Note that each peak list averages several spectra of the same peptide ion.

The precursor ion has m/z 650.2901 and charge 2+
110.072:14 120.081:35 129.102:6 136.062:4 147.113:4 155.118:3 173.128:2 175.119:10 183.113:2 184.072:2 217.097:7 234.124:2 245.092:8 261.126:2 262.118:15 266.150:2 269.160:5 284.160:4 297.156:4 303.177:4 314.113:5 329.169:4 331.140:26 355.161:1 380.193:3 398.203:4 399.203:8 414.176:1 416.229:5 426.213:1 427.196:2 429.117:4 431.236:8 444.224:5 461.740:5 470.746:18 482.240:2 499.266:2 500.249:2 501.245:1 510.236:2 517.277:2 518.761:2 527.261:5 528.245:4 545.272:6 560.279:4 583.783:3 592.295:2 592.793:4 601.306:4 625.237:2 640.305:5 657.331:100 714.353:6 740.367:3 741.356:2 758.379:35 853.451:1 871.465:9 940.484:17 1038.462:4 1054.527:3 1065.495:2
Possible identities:
1) FNS[Phospho]LTPEQQR, probability 0.99
Modifications: phosphorylation on S3; Formula: C52H83N16O21P; Theoretical neutral mass: 1298.5656 Da; Matched intensity: 72%; Residues whose order the peaks leave open: F1-N2
Peaks accounted for: 120.081 immonium F | 175.119 y1 | 234.124 a2 | 245.092 b2-17 | 262.118 b2 | 303.177 y2 | 329.169 y5^2 | 331.140 b3-98 | 355.161 internal PEQ | 429.117 b3 | 431.236 y3 | 444.224 b4-98 | 470.746 y8-98^2 | 545.272 b5-98 | 560.279 y4 | 601.306 parent-98^2 | 625.237 b5-18 | 640.305 y5-17 | 657.331 y5 | 740.367 y6-18 | 741.356 y6-17 | 758.379 y6 | 853.451 y7-18 | 871.465 y7 | 940.484 y8-98 | 1038.462 y8 | 1054.527 y9-98

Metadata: Species of origin: Escherichia coli. Fragmentation = HCD.